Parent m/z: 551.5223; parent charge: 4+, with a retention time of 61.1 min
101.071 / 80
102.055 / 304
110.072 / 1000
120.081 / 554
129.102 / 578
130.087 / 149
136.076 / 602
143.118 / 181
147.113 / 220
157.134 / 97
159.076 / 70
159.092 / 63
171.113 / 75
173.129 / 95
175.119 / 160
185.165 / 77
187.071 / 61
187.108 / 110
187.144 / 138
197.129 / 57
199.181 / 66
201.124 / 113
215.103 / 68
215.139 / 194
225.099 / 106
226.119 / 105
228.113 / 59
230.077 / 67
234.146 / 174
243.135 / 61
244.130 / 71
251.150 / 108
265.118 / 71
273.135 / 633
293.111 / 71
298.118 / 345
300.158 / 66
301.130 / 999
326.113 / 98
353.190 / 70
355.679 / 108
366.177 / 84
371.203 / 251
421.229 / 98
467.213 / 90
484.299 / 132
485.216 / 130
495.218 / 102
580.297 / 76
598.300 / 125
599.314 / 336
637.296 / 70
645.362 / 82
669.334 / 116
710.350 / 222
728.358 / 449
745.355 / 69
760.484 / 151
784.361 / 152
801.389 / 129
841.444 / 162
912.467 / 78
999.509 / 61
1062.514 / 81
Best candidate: HYPSLADKYESALEDLHSK - 0.99
PTMs: none
Precursor error: +0.4 ppm
Backbone bonds with an ion: 13 of 18
From protein: Aldehyde oxidase (AOX1, Q06278)
Residues: 541-559
Order taken from the database: H1-Y2, P3-S4, Y9-E10, S11-A12, D15-L16
Peaks accounted for: 110.072 imm H, 301.130 b2, 273.135 a2, 136.076 imm Y, 129.102 y1-H2O, 728.358 y6, 599.314 y5, 102.055 imm E, 371.203 y3, 710.350 y12^2+, 147.113 y1, 215.139 int. LE-CO, 234.146 y2, 841.444 y7, 784.361 b7, 130.087 y1-NH3, 485.216 b4, 598.300 b5, 669.334 b6, 201.124 int. SL, 251.150 int. LH, 355.679 y6-H2O^2+, 225.099 int. HS, 495.218 int. EDLH, 421.229 y7^2+, 173.129 int. SL-CO, 467.213 b4-H2O, 366.177 int. DLH, 912.467 b8, 580.297 b5-H2O, 244.130 int. DK, 265.118 int. YE-CO, 293.111 int. YE, 637.296 b11-H2O^2+, 159.076 int. SA, 353.190 y3-H2O, 300.158 y5^2+, 999.509 y9, 187.071 int. AD, 243.135 int. LE

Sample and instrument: Species sampled: Homo sapiens. Recorded for this sample: material: liver tissue; method: LC-MS/MS, Q Exactive HF. Fragmentation was carried out by HCD.